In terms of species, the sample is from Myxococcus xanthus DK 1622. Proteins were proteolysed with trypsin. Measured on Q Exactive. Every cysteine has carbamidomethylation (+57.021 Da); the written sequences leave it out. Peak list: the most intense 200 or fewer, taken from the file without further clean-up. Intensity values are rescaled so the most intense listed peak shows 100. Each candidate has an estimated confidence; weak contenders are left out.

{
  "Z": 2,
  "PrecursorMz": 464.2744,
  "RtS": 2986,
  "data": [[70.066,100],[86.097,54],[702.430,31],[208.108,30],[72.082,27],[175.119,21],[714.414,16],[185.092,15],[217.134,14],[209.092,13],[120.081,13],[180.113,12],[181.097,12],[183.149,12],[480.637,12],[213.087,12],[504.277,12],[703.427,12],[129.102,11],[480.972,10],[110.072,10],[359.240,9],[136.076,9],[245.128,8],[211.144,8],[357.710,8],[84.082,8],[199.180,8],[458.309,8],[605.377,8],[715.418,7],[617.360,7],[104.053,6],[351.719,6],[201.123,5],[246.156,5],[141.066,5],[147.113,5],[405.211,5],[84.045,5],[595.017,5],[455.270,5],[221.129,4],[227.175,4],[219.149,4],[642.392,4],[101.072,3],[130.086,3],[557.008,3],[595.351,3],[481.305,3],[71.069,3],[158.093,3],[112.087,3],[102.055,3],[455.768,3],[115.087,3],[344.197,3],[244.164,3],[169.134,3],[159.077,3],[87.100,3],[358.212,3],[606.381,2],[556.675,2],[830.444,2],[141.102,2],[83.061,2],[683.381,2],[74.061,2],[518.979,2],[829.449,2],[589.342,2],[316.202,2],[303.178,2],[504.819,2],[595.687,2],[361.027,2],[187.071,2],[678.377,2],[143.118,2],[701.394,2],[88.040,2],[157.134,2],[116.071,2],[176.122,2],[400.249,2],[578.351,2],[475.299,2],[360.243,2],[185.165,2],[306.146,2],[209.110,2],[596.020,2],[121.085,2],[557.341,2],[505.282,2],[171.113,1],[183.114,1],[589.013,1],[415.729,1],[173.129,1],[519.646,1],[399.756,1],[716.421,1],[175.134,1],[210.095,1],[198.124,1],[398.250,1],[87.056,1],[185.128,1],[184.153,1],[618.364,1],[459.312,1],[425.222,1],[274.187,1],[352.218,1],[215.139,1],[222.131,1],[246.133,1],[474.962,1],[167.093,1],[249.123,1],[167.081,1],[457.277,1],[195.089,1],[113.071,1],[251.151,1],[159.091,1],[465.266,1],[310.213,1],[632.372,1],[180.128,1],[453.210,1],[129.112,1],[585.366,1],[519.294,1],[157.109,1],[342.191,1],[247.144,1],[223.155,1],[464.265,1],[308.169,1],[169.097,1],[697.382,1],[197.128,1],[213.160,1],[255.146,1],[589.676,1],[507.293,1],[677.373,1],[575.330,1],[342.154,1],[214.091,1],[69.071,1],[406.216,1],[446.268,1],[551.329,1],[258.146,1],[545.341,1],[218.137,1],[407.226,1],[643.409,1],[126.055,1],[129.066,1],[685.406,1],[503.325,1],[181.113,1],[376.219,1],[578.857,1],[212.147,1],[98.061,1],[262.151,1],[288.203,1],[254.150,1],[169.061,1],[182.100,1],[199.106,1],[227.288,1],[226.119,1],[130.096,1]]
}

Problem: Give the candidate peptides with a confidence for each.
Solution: QPPFVLAR [0.99]

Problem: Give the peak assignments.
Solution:
175.119  y1
246.156  y2
359.240  y3
458.309  y4
605.377  y5
702.430  y6
351.719  y6^2
400.249  y7^2
226.119  b2
157.109  y1-18
158.093  y1-17
685.406  y6-17
208.108  b2-18
209.092  b2-17
306.146  b3-17
453.210  b4-17
101.072  a1
198.124  a2
455.270  precursor-18^2
157.134  int(LA-28)
185.128  int(LA)
185.165  int(VL-28)
213.160  int(VL)
217.134  int(PF-28)
219.149  int(FV-28)
245.128  int(PF)
247.144  int(FV)
344.197  int(PFV)
457.277  int(PFVL)
70.066  imm. P
72.082  imm. V
84.045  imm. Q-17
86.097  imm. L/I
112.087  imm. R-17
120.081  imm. F
71.069  imm. P 13C
87.100  imm. L/I 13C
121.085  imm. F 13C
176.122  y1 13C
209.110  b2-18 13C
210.095  b2-17 13C
218.137  int(PF-28) 13C
246.133  int(PF) 13C
352.218  y6^2 13C
360.243  y3 13C
455.768  precursor-18^2 13C
459.312  y4 13C
606.381  y5 13C
703.427  y6 13C

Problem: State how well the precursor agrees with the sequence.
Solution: The computed m/z is 464.2742; the error is therefore +0.5 ppm.

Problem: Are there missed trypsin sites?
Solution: Count: 0.

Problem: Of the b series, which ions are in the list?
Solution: b2.